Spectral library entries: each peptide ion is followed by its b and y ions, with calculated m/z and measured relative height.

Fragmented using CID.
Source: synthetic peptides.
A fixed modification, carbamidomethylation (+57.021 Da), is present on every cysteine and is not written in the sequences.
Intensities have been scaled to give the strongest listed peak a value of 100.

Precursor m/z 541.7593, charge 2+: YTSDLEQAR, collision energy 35
	x=175.119 y=6 y1
	x=246.156 y=7 y2
	x=265.118 y=30 b2
	x=308.674 y=2 y5++
	x=352.150 y=3 b3
	x=366.188 y=2 y6++
	x=374.215 y=14 y3
	x=409.704 y=7 y7++
	x=460.228 y=4 y8++
	x=467.177 y=9 b4
	x=503.257 y=44 y4
	x=580.261 y=9 b5
	x=616.341 y=11 y5
	x=709.304 y=9 b6
	x=731.368 y=10 y6
	x=818.400 y=100 y7
	x=837.362 y=3 b7
	x=908.400 y=6 b8
	x=919.448 y=6 y8

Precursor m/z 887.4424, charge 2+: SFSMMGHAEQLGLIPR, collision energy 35
	x=272.172 y=22 y2
	x=322.140 y=5 b3
	x=385.256 y=23 y3
	x=425.173 y=1 b8++
	x=453.180 y=3 b4
	x=498.340 y=9 y4
	x=555.361 y=49 y5
	x=567.325 y=21 y10++
	x=584.221 y=3 b5
	x=595.836 y=12 y11++
	x=641.242 y=1 b6
	x=661.356 y=24 y12++
	x=668.445 y=30 y6
	x=695.318 y=2 b13++
	x=726.876 y=29 y13++
	x=751.860 y=6 b14++
	x=770.392 y=73 y14++
	x=778.301 y=39 b7
	x=796.504 y=37 y7
	x=843.926 y=4 y15++
	x=849.338 y=41 b8
	x=925.547 y=68 y8
	x=978.381 y=27 b9
	x=996.584 y=100 y9
	x=1106.439 y=19 b10
	x=1133.643 y=46 y10
	x=1190.664 y=92 y11
	x=1219.523 y=31 b11
	x=1276.545 y=8 b12
	x=1321.704 y=26 y12
	x=1389.629 y=37 b13
	x=1452.745 y=3 y13
	x=1502.713 y=66 b14
	x=1539.777 y=3 y14
	x=1599.766 y=2 b15

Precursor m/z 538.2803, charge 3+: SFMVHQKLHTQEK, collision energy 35
	x=235.108 y=10 b2
	x=276.155 y=2 y2
	x=321.664 y=6 y5++
	x=366.148 y=6 b3
	x=378.206 y=3 y6++
	x=429.718 y=1 b7++
	x=442.253 y=2 y7++
	x=465.217 y=2 b4
	x=486.260 y=4 b8++
	x=505.262 y=8 y4
	x=506.283 y=12 y8++
	x=554.790 y=3 b9++
	x=574.812 y=23 y9++
	x=602.276 y=3 b5
	x=624.346 y=23 y10++
	x=642.321 y=8 y5
	x=669.343 y=1 b11++
	x=689.867 y=100 y11++
	x=730.334 y=2 b6
	x=733.864 y=14 b12++
	x=755.405 y=3 y6
	x=763.401 y=3 y12++
	x=858.429 y=2 b7
	x=883.500 y=2 y7